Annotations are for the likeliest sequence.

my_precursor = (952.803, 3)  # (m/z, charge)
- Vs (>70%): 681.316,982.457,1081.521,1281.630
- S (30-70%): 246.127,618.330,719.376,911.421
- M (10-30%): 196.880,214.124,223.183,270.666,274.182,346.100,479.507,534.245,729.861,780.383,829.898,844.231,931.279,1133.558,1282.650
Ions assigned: y9 (982.457), y10 (1081.521), y12 (1281.630), y6 (681.316), b6 (719.376), y8 (911.421), b5 (618.330), y5 (534.245), y7 (780.383), b10 (1133.558), b16-H2O²⁺ (829.898)
Ranked matches:
1. RQYGITPDMANGTAVTVVAMVFGNMGR	0.90
PTMs: none
Chemical formula: C122H198N36O37S3
Cleavages seen: 10 of 26
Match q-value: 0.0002
From protein: pyruvate, phosphate dikinase (ppdK, A0A060HQ59)
Protein positions: 222-248
Protein's organism: Nitrososphaera viennensis
Observed mass: 2855.387 Da
Order taken from the database: R1-I5, P7-A10, N11-V15, T16-V17, G23-R27

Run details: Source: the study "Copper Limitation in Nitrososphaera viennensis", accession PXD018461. The origin of the sample is Nitrososphaera viennensis EN76. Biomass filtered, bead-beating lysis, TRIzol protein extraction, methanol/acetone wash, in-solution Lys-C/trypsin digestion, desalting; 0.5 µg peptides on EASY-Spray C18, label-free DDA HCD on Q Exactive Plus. Recorded for this sample: strain: EN76; material: cells; treatment: copper limitation (TETA chelator); time: 13 days; extract: TRIzol protein extract. Digested with trypsin. Data acquired on Q Exactive Plus. The software merged each recognised isotope cluster into one peak at charge 1.